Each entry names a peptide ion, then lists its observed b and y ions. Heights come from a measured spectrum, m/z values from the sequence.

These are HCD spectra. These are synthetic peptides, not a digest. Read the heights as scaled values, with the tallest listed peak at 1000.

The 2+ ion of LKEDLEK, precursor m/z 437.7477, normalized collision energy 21
147.113[166] (y1); 242.186[198] (b2); 371.229[43] (b3); 381.206[313] (y6^2+); 389.239[135] (y3); 486.256[80] (b4); 504.266[82] (y4); 633.309[1000] (y5);
728.383[138] (b6); 761.404[221] (y6)

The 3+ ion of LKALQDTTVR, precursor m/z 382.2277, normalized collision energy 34
175.119[849] (y1); 242.186[198] (b2); 274.187[396] (y2); 313.223[201] (b3); 375.235[1000] (y3); 476.283[578] (y4); 591.310[616] (y5); 719.368[63] (y6);
903.489[81] (y8)

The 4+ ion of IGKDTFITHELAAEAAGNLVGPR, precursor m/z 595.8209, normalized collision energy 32
171.113[69] (b2); 175.119[113] (y1); 271.176[25] (y5^2+); 272.172[76] (y2); 299.208[22] (b3); 329.193[787] (y3); 414.235[18] (b4); 428.262[1000] (y4);
541.346[165] (y5); 563.304[30] (y12^2+); 571.796[78] (b10^2+); 628.338[129] (b11^2+); 651.674[74] (b19^3+); 655.389[144] (y6); 662.351[35] (b6); 663.856[242] (b12^2+);
699.375[349] (b13^2+); 712.410[436] (y7); 763.896[545] (b14^2+); 775.435[34] (b7); 783.447[136] (y8); 799.415[401] (b15^2+); 834.933[89] (b16^2+); 854.484[67] (y9);
863.444[138] (b17^2+); 920.465[145] (b18^2+); 1255.668[32] (b11)

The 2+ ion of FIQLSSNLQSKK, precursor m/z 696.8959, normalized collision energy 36
147.113[117] (y1); 261.160[399] (b2); 275.208[90] (y2); 359.216[19] (y6^2+); 362.240[289] (y3); 389.218[452] (b3); 490.298[207] (y4); 502.302[19] (b4);
603.382[154] (y5); 717.425[111] (y6); 804.457[234] (y7); 891.489[1000] (y8); 1004.573[692] (y9); 1132.632[330] (y10)

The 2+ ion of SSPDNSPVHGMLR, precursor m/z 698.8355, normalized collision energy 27
175.071[22] (b2); 175.119[58] (y1); 405.226[36] (y7^2+); 476.265[94] (y4); 505.764[125] (y9^2+); 588.226[27] (b6); 611.803[1000] (y11^2+); 613.324[62] (y5);
655.320[83] (y12^2+); 809.445[269] (y7); 896.477[63] (y8); 921.406[40] (b9); 1010.520[39] (y9); 1125.547[49] (y10); 1222.600[54] (y11)

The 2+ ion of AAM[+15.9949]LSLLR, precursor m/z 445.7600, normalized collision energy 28
143.081[223] (b2); 175.119[136] (y1); 288.203[94] (y2); 290.117[317] (b3); 374.723[419] (y6^2+); 401.287[145] (y3); 403.201[25] (b4); 410.241[181] (y7^2+);
488.319[851] (y4); 490.233[15] (b5); 601.403[1000] (y5); 748.439[426] (y6); 819.476[39] (y7)

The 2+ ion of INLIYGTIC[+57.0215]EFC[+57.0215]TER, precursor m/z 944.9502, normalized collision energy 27
175.119[35] (y1); 228.134[629] (b2); 304.162[16] (y2); 341.218[1000] (b3); 405.209[44] (y3); 454.302[167] (b4); 565.240[66] (y4); 617.366[43] (b5);
674.387[13] (b6); 712.308[71] (y5); 718.303[56] (y11^2+); 774.845[17] (y12^2+); 775.435[12] (b7); 831.387[10] (y13^2+); 841.351[59] (y6); 888.519[11] (b8);
1001.382[322] (y7); 1048.550[5] (b9); 1114.466[140] (y8); 1215.513[104] (y9); 1272.535[504] (y10); 1435.598[649] (y11); 1548.682[126] (y12); 1661.766[23] (y13)